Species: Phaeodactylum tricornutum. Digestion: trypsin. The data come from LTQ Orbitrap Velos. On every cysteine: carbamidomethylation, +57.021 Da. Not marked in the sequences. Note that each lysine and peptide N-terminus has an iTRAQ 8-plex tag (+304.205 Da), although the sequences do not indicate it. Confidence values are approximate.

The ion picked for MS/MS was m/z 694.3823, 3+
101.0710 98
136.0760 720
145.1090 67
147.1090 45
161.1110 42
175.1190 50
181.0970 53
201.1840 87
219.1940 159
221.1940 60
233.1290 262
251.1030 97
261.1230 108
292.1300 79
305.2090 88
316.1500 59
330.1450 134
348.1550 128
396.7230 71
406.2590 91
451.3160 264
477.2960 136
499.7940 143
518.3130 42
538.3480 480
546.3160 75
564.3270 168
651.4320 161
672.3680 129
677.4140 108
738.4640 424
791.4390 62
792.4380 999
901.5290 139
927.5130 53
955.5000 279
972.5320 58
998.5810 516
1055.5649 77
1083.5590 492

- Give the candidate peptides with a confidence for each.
  TASLDYQPYSLSK (near certain)

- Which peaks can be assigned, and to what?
  101.0710	Q immonium
136.0760	Y immonium
233.1290	internal PY-CO
251.1030	internal YS
261.1230	internal PY
292.1300	internal YQ
305.2090	whole tag
316.1500	internal SLD
330.1450	internal PYS-H2O
348.1550	internal PYS
406.2590	b_1
451.3160	y_1
477.2960	b_2
499.7940	y_6^2
538.3480	y_2
546.3160	b_3-H2O
564.3270	b_3
651.4320	y_3
677.4140	b_4
738.4640	y_4
792.4380	b_5
901.5290	y_5
955.5000	b_6
998.5810	y_6
1055.5649	a_7
1083.5590	b_7

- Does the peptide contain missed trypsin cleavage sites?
  No missed sites.